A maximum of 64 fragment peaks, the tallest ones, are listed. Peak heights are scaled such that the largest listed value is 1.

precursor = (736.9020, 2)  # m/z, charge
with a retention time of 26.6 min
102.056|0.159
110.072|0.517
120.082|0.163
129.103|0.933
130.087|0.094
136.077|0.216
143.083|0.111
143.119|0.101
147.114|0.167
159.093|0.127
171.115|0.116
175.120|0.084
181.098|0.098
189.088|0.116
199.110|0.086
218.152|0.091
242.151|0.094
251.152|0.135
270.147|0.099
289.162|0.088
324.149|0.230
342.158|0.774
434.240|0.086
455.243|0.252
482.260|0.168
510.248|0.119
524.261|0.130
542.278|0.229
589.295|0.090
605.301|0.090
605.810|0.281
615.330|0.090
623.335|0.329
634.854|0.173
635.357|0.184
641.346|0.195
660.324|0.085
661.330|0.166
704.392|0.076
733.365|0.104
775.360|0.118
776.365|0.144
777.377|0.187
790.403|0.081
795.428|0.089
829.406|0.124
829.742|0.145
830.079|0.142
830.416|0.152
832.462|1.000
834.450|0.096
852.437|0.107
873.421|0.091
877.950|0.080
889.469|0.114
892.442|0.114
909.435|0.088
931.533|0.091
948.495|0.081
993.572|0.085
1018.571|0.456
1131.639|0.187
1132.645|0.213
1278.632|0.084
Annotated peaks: 147.114 -> y1, 218.152 -> y2, 482.260 -> y4, 832.462 -> y8, 931.533 -> y9, 1018.571 -> y10, 1131.639 -> y11, 634.854 -> y12^2, 342.158 -> b3, 455.243 -> b4, 542.278 -> b5, 641.346 -> b6, 795.428 -> b8, 129.103 -> y1-H2O, 130.087 -> y1-NH3, 324.149 -> b3-H2O, 524.261 -> b5-H2O, 623.335 -> b6-H2O, 251.152 -> int HL, 110.072 -> Imm-H, 120.082 -> Imm-F, 136.077 -> Imm-Y, 635.357 -> y12^2 iso1, 1132.645 -> y11 iso1
Candidate sequences:
#1 GFHLSVPGPVTYAK	0.99
Calculated mass: 1471.7823 Da
Precursor error: +4.8 ppm
Explained intensity: 61%
Bond coverage: 9 of 13
Neutral mass: 1471.789 Da

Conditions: Sample details: material: cells; genotype: wild type; treatment: electron donor: ethanol; dose: 20 mM; medium: sulfate basal medium with cobalt and vitamin B12; time: mid-exponential phase. Proteolytic enzyme: trypsin. Instrument = Orbitrap Exploris 480; fragmentation = HCD.